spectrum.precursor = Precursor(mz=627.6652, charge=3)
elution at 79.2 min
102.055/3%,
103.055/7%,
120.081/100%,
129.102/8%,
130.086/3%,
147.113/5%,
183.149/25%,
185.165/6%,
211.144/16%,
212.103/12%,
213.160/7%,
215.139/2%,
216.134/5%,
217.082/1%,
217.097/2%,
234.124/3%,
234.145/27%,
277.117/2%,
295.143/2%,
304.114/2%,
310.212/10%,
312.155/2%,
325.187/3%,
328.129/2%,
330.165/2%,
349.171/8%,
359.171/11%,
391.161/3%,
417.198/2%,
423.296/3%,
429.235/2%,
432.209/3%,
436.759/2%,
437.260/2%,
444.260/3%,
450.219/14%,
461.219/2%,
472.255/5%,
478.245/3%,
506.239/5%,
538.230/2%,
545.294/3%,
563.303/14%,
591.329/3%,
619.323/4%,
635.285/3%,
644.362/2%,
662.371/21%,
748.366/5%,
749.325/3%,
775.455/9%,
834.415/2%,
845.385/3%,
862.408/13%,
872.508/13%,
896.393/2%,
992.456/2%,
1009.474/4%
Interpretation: LPNFFENFPIVLTDSK (prob. 99%)
Chemical formula: C90H133N19O25
Precursor error: +0.9 ppm
Share of listed intensity explained: 95%
Backbone bonds with an ion: 14 of 15
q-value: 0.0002
Observed mass: 1879.974 Da
Residues the ladder does not order: L1-P2
Peak labels: 120.081 [immonium F]; 234.145 [y2]; 183.149 [a2]; 662.371 [y6]; 211.144 [b2]; 563.303 [y5]; 450.219 [y4]; 862.408 [b7]; 872.508 [y8]; 212.103 [internal-PN]; 359.171 [internal-PNF]; 310.212 [internal-PIV]; 775.455 [y7]; 349.171 [y3]; 129.102 [y1-H2O]; 213.160 [internal-IV]; 185.165 [internal-IV-CO]; 748.366 [b6]; 472.255 [b4]; 147.113 [y1]; 216.134 [y2-H2O]; 506.239 [internal-PNFF]; 1009.474 [b8]; 619.323 [b5]; 845.385 [b7-NH3]; 635.285 [internal-PNFFE]; 545.294 [y5-H2O]; 444.260 [a4]; 130.086 [y1-NH3]; 423.296 [internal-PIVL]; 749.325 [internal-PNFFEN]; 432.209 [y4-H2O]; 591.329 [a5]; 391.161 [internal-FEN]; 325.187 [b3]; 102.055 [immonium E]; 429.235 [internal-VLTD]; 436.759 [y8++]; 304.114 [internal-TDS]; 417.198 [internal-LTDS]; 215.139 [internal-LT]; 312.155 [internal-LTD-H2O]; 834.415 [a7]; 295.143 [internal-FF]; 538.230 [internal-NFFE]; 644.362 [y6-H2O]; 277.117 [internal-FE]; 330.165 [internal-LTD]; 992.456 [b8-NH3]; 217.097 [y4-NH3++]; 217.082 [internal-TD]

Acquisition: Origin (species): Synechococcus elongatus PCC 7942 = FACHB-805. Experimental condition: strain: PCC 7942; material: isolated thylakoid membranes; genotype: wild type; medium: BG11; treatment: growth light (40 µmol photons m-2 s-1); time: 14 days. Digestion was done with trypsin. Spectrometer: Q Exactive.